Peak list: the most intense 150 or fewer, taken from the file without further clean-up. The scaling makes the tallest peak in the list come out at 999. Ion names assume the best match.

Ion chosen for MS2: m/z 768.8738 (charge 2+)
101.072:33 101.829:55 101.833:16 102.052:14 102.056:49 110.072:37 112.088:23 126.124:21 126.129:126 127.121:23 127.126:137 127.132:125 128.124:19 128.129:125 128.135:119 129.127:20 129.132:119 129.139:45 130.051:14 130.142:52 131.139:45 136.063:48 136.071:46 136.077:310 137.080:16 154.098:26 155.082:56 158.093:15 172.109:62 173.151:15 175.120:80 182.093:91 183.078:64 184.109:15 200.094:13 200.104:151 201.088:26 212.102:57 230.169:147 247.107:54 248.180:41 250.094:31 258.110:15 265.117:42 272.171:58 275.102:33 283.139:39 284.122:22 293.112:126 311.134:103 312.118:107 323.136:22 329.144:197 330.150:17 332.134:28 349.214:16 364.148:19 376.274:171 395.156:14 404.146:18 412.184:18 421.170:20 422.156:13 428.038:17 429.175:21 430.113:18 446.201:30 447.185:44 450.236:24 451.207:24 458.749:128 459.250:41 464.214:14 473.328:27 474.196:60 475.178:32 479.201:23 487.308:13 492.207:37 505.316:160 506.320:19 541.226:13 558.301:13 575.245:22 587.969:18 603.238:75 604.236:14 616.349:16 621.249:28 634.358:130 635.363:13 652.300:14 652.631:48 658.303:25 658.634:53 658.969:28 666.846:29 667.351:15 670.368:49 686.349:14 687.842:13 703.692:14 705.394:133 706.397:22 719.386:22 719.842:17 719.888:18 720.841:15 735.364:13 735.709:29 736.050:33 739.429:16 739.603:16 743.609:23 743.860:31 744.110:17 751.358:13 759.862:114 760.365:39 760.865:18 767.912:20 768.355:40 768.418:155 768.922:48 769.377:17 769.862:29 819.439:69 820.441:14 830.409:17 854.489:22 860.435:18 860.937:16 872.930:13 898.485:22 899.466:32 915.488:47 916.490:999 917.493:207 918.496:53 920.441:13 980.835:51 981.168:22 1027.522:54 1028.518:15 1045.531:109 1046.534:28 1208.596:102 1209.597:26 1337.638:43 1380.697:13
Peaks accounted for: y1+ (376.274) | y2+ (505.316) | y3+ (634.358) | y4+ (705.394) | y5+ (819.439) | y6+ (916.490) | y6++ (458.749) | y7+ (1045.531) | y8+ (1208.596) | y9+ (1337.638) | b2+ (200.104) | b3+ (329.144) | b4+ (492.207) | b5+ (621.249) | y2-H2O+ (487.308) | y3-H2O+ (616.349) | y6-H2O+ (898.485) | y6-NH3+ (899.466) | y6-NH3++ (450.236) | y7-H2O+ (1027.522) | b2-H2O+ (182.093) | b2-NH3+ (183.078) | b3-H2O+ (311.134) | b3-NH3+ (312.118) | b4-H2O+ (474.196) | b4-NH3+ (475.178) | b5-H2O+ (603.238) | a1+ (101.072) | a2+ (172.109) | a4+ (464.214) | parent-H2O++ (759.862) | internal PN-CO (184.109) | internal AE (201.088) | internal PN (212.102) | internal EY-CO (265.117) | internal EY-H2O (275.102) | internal PNA (283.139) | internal EY (293.112) | internal AEY (364.148) | internal EYE-H2O (404.146) | internal EPNA (412.184) | internal EYE (422.156) | internal PNAEE (541.226) | imm(E) (102.056) | imm(Y) (136.077) | whole tag (230.169) | reporter (126.124) | reporter (126.129) | reporter (127.121) | reporter (127.126) | reporter (127.132) | reporter (128.124) | reporter (128.129) | reporter (128.135) | reporter (129.127) | reporter (129.132) | reporter (129.139) | reporter (130.142) | reporter (131.139) | imm(Y) isotope (137.080) | b3+ isotope (330.150) | y6++ isotope (459.250) | y2+ isotope (506.320) | b5-H2O+ isotope (604.236) | y3+ isotope (635.363) | y4+ isotope (706.397) | parent-H2O++ isotope (760.365) | parent-H2O++ 2nd isotope (760.865) | y5+ isotope (820.441) | y6+ isotope (917.493) | y6+ 2nd isotope (918.496) | y7-H2O+ isotope (1028.518) | y7+ isotope (1046.534) | y8+ isotope (1209.597)
Peptide matches:
1. QAEYEPNAEEK(tmt), 99%
Mods: a TMT 6/10/11-plex tag on K11; Calculated monoisotopic mass: 1535.7307 Da; Intensity explained: 73%; Organism: Danio rerio; Residues whose order the peaks leave open: Q1-A2

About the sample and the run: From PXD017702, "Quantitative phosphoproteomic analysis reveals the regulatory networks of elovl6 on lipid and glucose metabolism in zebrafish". The specimen is from Danio rerio. Recorded for this sample: material: liver; extract: IMAC phosphopeptide enrichment; tmt mix: wild type and elovl6 knockout livers. Protease used: trypsin. Instrument: Q Exactive Plus, HCD.